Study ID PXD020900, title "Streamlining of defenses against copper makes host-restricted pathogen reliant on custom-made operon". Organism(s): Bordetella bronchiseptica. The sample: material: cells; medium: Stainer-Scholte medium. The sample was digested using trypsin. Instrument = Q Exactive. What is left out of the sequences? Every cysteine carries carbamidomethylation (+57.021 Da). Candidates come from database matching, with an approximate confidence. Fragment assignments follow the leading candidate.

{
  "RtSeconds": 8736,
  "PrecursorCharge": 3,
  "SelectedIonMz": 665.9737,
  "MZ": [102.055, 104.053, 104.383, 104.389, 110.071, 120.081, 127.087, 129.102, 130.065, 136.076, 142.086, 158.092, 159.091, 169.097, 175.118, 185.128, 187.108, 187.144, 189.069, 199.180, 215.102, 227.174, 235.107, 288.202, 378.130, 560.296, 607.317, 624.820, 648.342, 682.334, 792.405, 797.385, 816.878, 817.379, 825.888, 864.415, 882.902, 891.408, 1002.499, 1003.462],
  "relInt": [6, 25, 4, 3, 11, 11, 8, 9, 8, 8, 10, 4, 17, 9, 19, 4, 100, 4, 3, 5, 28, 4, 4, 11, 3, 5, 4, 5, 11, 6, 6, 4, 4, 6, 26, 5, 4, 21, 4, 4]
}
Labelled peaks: 175.118 (y1) | 648.342 (y5) | 864.415 (y7) | 560.296 (y9 2+) | 624.820 (y10 2+) | 682.334 (y11 2+) | 797.385 (y13 2+) | 825.888 (y14 2+) | 891.408 (y15 2+) | 215.102 (b2) | 158.092 (y1-NH3) | 1002.499 (y8-H2O) | 816.878 (y14-H2O 2+) | 817.379 (y14-NH3 2+) | 882.902 (y15-NH3 2+) | 187.108 (a2) | 189.069 (internal MG) | 102.055 (immonium E) | 104.053 (immonium M) | 159.091 (immonium W)
Best match: DVMGTEDEVRTDTWVSR
Chance of being right: 99%
Could also be: none
Precursor error: -0.5 ppm
Share of listed intensity explained: 70%
Cleavages seen: 9 of 16
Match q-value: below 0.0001